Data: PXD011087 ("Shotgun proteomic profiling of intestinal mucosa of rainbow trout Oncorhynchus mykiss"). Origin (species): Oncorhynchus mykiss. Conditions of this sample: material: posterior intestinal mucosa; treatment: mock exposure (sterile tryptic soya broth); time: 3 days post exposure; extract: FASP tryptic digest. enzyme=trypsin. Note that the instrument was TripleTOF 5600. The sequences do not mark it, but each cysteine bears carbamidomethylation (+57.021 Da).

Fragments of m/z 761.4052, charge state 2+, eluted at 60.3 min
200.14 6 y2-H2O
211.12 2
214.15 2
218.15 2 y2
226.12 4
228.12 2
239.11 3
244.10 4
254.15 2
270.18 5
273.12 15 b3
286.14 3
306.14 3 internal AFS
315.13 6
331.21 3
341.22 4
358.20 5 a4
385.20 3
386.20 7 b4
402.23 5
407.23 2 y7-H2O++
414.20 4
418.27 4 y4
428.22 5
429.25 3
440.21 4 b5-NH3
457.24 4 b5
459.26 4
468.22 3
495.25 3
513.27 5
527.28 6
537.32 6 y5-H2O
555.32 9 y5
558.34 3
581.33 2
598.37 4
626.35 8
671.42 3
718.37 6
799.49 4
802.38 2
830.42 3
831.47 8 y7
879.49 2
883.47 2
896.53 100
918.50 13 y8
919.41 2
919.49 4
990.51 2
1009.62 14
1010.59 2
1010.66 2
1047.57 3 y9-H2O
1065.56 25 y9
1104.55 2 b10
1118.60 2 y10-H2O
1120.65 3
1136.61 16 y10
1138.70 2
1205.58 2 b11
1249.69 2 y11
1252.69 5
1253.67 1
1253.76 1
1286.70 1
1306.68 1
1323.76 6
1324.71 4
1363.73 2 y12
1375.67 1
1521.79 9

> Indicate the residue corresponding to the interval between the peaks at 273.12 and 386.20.
They sit 113.08 apart, and that matches leucine or isoleucine (L/I) (residue mass 113.08).

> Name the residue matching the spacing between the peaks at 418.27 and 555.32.
The peaks are 137.05 apart, matching histidine (H) with residue mass 137.06.

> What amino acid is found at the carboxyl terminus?
Lysine [K].

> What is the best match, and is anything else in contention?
{"SANLAFSLYHTVAK": "almost certain"}